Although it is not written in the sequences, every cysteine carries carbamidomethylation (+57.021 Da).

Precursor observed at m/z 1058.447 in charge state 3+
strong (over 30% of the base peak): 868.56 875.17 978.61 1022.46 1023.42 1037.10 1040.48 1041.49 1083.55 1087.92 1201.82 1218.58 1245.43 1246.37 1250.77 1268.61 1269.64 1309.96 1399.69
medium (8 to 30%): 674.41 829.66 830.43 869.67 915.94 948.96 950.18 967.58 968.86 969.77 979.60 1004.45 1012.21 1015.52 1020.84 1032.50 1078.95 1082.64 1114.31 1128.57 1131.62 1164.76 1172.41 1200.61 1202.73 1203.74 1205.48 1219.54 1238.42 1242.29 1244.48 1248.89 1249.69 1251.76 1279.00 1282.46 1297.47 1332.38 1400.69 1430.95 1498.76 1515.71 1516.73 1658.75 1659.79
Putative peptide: EAIDEEMERDPTVCVMGEDVGHYGGSYK (90%)
Formula: C132H201N35O50S3 | Calculated monoisotopic mass: 3172.3424 Da | Intensity explained: 34% | Bond coverage: 14 of 27 | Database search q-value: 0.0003 | Organism: Chlamydomonas reinhardtii | Stretches of unproven order: E1-I3, M7-E8, R9-D10, P11-V13, G17-E18, G21-H22, G24-K28
Peak identities: 674.41 is y6, 868.56 is y8, 915.94 is y24 3+, 967.58 is y9, 978.61 is y18 2+, 1082.64 is y10, 1114.31 is y20 2+, 1200.61 is b10-H2O, 1218.58 is b10, 1219.54 is b10 iso1, 1244.48 is y22 2+, 1250.77 is b22 2+, 1268.61 is y12, 1269.64 is y12 iso1, 1332.38 is b23 2+, 1399.69 is y13, 1400.69 is y13 iso1, 1430.95 is y25 2+, 1498.76 is y14, 1515.71 is b13, 1516.73 is b13 iso1, 1658.75 is y15, 1659.79 is y15 iso1

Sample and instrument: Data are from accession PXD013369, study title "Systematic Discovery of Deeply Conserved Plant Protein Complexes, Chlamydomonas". Sample species: Chlamydomonas reinhardtii. The sample: run type: fraction series; strain: UTEX 2337 (cell wall-less); material: whole cells; extract: nuclear extract (CelLytic PN kit); method: size exclusion fractionation (BioSep-SEC-s4000), Orbitrap Fusion; fraction: 34. The sample was digested using trypsin. Expect fragment mass errors of up to 0.5 m/z.